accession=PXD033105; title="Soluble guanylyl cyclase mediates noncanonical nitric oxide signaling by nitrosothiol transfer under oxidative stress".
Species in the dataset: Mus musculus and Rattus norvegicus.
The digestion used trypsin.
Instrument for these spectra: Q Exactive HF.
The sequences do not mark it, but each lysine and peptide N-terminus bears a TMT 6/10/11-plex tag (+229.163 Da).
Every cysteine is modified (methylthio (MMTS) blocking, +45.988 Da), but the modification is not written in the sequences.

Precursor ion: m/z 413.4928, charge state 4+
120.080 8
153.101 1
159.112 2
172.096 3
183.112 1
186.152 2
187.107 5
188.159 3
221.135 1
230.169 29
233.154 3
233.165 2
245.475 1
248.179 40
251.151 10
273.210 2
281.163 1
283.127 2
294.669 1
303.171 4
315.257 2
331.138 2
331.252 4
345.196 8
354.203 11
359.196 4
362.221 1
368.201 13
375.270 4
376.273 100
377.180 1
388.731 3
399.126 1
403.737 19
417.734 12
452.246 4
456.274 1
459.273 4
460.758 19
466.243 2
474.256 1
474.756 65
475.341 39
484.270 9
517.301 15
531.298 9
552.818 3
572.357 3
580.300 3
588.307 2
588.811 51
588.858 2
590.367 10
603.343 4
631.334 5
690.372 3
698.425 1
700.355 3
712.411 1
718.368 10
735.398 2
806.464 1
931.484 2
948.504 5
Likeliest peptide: DRFSVNLDVK
Certainty: 0.99
Alternative assignments: nothing close
Chemical formula: C68[13C]8H125N17[15N]2O21 | Monoisotopic mass: 1649.9507 Da | Backbone bonds with an ion: 8 of 9 | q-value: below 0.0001
Fragment annotation: 120.080 is immonium F, 159.112 is SV-CO internal, 187.107 is SV internal, 230.169 is intact tag, 251.151 is b2(2+), 345.196 is b1, 359.196 is b4-H2O(2+), 368.201 is b4(2+), 376.273 is y1, 417.734 is b5(2+), 466.243 is b6-NH3(2+), 474.756 is b6(2+), 475.341 is y2, 484.270 is b2-NH3, 531.298 is b7(2+), 572.357 is y3-H2O, 580.300 is b8-NH3(2+), 588.811 is b8(2+), 590.367 is y3, 631.334 is b3-NH3, 718.368 is b4-NH3, 735.398 is b4, 931.484 is b6-NH3, 948.504 is b6